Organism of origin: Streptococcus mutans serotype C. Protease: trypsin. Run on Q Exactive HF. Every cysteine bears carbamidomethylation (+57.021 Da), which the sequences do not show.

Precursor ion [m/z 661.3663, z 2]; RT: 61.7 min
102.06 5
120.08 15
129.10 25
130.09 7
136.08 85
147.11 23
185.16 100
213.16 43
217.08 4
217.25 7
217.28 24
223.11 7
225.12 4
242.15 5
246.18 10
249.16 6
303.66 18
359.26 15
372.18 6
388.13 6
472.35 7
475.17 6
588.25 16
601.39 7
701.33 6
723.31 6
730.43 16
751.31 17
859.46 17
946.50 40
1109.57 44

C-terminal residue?
The residue is lysine (K).

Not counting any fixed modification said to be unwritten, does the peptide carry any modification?
No, none to report.

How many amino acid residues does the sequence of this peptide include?
Number of residues: 11.

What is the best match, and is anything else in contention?
VLYSEEEIIVK 99%

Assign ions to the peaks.
a2 185.16, imm Y 136.08, y9 1109.57, b2 213.16, y8 946.50, y1-H2O 129.10, y1 147.11, y7 859.46, y6 730.43, y3 359.26, y2 246.18, y4 472.35, y5 601.39, y1-NH3 130.09, internal EEI 372.18, internal EEE 388.13, internal SEEE 475.17, imm E 102.06, internal SE 217.08

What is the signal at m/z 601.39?
The ion y5 gives the peak at m/z 601.39; it corresponds to the last 5 residues (EIIVK), charge 1+.

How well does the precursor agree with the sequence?
Calculation gives m/z 661.3661, hence an error of +0.3 ppm.

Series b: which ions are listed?
b2.